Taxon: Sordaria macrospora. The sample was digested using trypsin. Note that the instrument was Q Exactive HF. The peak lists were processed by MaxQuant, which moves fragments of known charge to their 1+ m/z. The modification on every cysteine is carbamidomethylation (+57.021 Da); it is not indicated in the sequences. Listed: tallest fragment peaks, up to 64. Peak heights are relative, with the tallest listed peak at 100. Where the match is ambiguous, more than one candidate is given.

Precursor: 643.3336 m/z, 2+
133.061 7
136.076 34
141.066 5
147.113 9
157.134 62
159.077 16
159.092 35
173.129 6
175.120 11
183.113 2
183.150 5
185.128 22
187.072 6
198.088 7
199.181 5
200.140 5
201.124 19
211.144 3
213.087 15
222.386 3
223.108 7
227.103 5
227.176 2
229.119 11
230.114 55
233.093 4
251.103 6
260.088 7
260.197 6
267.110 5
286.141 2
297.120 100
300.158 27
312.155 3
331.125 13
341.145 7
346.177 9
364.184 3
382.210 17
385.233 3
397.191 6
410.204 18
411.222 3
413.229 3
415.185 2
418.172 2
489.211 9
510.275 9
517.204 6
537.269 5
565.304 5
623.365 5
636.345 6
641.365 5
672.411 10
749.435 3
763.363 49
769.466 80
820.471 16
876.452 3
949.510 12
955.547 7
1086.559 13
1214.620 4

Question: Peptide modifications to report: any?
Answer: No reportable modification.

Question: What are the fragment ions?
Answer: {"141.066": "b2-18", "147.113": "y1", "159.077": "b2", "159.092": "imm. W", "198.088": "b3-18", "260.088": "internal SGD", "260.197": "y2", "331.125": "b4", "385.233": "y7^2+", "397.191": "internal PPMA", "489.211": "a5", "510.275": "internal PPMAI", "517.204": "b5", "672.411": "y6", "769.466": "y7", "955.547": "y8", "1214.620": "y11"}

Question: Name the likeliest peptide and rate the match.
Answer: ASGDWPPMAILK
Certainty: very high
Competing matches: n/a

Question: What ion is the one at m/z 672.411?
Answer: Assignment for m/z 672.411: y6, i.e. the last 6 residues (PMAILK), charge 1+.

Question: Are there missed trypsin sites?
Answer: No, none.